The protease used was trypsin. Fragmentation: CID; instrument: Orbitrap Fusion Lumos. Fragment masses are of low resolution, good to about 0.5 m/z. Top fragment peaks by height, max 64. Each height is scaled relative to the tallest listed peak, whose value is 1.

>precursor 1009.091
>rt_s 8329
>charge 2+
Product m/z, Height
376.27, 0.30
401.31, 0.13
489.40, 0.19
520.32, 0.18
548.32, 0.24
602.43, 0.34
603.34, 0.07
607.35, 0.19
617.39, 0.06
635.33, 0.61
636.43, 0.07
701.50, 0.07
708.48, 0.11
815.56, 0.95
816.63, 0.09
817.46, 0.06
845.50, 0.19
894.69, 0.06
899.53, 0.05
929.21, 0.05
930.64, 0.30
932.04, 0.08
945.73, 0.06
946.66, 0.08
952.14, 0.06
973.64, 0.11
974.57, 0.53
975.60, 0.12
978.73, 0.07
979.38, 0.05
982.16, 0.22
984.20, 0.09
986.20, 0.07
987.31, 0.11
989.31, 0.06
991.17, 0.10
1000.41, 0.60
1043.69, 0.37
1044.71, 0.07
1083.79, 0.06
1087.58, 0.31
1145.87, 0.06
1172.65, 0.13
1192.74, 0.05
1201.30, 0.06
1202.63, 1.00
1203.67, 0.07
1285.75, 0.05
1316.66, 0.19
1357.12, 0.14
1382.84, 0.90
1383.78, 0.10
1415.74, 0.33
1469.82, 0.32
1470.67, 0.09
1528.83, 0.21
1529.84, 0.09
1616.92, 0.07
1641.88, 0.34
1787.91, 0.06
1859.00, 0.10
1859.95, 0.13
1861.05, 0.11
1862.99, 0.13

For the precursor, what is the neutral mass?
The value is 2016.167 Da, the product of (m/z − 1.00728) and 2.

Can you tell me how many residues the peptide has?
Its length is 14 residues.

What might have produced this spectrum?
(+229.16)-GNFSPLELDNVLLK(+229.16) - 99%

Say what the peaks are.
| m/z | ion |
|---|---|
| 376.27 | y1 |
| 489.40 | y2 |
| 602.43 | y3 |
| 701.50 | y4 |
| 815.56 | y5 |
| 930.64 | y6 |
| 1043.69 | y7 |
| 1172.65 | y8 |
| 1285.75 | y9 |
| 1382.84 | y10 |
| 1469.82 | y11 |
| 1616.92 | y12 |
| 401.31 | b2 |
| 548.32 | b3 |
| 635.33 | b4 |
| 845.50 | b6 |
| 974.57 | b7 |
| 1087.58 | b8 |
| 1202.63 | b9 |
| 1316.66 | b10 |
| 1415.74 | b11 |
| 1528.83 | b12 |
| 1641.88 | b13 |
| 617.39 | b4-H2O |
| 520.32 | a3 |
| 607.35 | a4 |
| 946.66 | a7 |
| 1000.41 | p-H2O++ |
| 603.34 | y3 13C |
| 636.43 | b4 13C |
| 816.63 | y5 13C |
| 975.60 | b7 13C |
| 1044.71 | y7 13C |
| 1203.67 | b9 13C |
| 1383.78 | y10 13C |
| 1470.67 | y11 13C |
| 1529.84 | b12 13C |

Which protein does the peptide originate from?
Rho GTPase-activating protein 29 (ARHGAP29, Q52LW3), residues 187 to 200.

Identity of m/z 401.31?
m/z 401.31, ion b2, the first 2 residues (GN), charge 1+.